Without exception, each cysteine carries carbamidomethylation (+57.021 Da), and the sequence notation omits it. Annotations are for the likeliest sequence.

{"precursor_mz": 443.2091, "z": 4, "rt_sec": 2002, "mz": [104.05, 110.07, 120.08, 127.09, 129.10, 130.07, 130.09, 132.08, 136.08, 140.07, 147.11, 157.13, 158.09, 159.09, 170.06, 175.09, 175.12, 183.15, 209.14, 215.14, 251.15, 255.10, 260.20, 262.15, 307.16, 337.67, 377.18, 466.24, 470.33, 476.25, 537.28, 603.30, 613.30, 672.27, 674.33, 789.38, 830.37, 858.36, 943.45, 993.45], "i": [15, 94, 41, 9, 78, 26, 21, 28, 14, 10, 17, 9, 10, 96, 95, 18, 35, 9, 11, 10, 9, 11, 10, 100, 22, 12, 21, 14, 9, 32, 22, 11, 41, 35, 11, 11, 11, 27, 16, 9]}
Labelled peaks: y1 175.12 | y2 262.15 | y3 377.18 | y4 476.25 | y5 613.30 | y5^2 307.16 | b6 858.36 | y1-17 158.09 | internal IH 251.15 | H immonium 110.07 | W immonium 159.09
Suggested sequence: WCERPEWIHVDSR
Confidence: high
PTMs: only the fixed ones
Chemical formula: C78H112N24O22S
Bond coverage: 6 of 12
Order taken from the database: W1-E6, W7-I8

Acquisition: Sample conditions: run type: standard. Fragmentation method: HCD. These are synthetic peptides, not a digest.